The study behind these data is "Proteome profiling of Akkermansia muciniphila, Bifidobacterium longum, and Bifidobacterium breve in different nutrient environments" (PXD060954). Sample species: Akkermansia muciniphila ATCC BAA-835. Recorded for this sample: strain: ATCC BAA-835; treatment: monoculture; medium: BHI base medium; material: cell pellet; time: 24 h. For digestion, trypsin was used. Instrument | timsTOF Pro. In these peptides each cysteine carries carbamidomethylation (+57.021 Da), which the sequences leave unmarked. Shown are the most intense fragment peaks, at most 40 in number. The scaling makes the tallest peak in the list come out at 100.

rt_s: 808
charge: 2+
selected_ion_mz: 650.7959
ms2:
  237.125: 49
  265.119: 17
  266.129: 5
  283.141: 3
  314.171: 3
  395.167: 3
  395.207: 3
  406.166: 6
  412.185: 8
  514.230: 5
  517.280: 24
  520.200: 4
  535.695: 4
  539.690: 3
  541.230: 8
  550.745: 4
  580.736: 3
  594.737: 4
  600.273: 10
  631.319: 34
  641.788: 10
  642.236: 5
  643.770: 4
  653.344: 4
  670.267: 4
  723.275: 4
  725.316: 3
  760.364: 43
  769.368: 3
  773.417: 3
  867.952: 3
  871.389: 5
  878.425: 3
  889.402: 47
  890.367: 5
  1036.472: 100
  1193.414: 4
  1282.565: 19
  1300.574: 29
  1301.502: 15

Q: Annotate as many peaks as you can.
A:
y5	517.280
y6	631.319
y7	760.364
y8	889.402
y9	1036.472
y10++	600.273
b2	265.119
b3	412.185
b4	541.230
b5	670.267
y8-H2O	871.389
a2	237.125
precursor-H2O++	641.788
int NPA	283.141
int FEEN	520.200

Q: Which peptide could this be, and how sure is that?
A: TYFEENPAMAK
Confidence in the match: high

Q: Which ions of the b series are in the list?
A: b2, b3, b4 and b5.